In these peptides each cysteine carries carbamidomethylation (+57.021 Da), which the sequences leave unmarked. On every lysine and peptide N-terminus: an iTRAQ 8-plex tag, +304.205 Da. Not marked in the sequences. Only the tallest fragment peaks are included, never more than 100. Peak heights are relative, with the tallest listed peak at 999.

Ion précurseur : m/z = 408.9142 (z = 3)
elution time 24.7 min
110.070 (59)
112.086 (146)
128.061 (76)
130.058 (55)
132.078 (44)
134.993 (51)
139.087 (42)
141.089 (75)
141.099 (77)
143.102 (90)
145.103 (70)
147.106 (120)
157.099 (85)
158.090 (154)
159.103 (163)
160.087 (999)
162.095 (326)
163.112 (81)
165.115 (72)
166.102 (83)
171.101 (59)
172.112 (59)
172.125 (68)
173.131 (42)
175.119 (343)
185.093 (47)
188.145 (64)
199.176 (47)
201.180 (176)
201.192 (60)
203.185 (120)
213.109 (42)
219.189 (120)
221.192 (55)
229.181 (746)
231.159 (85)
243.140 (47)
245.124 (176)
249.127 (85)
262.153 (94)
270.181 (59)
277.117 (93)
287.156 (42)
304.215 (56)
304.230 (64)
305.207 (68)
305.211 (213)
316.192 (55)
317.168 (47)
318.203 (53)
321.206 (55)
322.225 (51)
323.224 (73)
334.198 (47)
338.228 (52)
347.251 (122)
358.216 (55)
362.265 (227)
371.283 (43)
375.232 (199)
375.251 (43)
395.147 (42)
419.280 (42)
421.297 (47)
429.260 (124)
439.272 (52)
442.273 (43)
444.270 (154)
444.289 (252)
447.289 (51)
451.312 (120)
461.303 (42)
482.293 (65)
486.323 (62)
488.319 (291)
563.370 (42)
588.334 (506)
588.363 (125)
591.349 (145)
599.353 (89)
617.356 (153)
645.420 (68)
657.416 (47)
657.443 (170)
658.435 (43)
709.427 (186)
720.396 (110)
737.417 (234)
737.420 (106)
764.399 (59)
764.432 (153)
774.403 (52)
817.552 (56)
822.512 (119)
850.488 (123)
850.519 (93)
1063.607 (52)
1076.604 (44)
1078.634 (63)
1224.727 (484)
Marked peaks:
y1 175.119
y2 262.153
y3 375.232
y4 488.319
y5 617.356
y6 764.432
b1++ 231.159
b3 737.420
b4 850.519
b5++ 482.293
y1-NH3 158.090
y2-NH3 245.124
y5-H2O 599.353
b2-NH3 591.349
b3-NH3 720.396
a3 709.427
a4 822.512
p 1224.727
R-NH3 immonium 112.086
intact tag 305.211
Peptide call: RFELLSR
Est. probability: 0.99
Modifications: only the fixed ones
Precursor mass error: -7.0 ppm
Intensity explained: 29%
Bond coverage: 6 of 6
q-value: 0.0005
Protein match: EH domain-binding protein 1-like protein 1 (Ehbp1l1, Q99MS7)
Location: 1630-1636
Residues the ladder does not order: none

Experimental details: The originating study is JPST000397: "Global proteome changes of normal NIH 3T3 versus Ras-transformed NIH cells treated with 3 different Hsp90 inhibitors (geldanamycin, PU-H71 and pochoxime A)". The sample analysed here came from Mus musculus. Digestion: trypsin. Mass spectrometer used: TripleTOF 5600.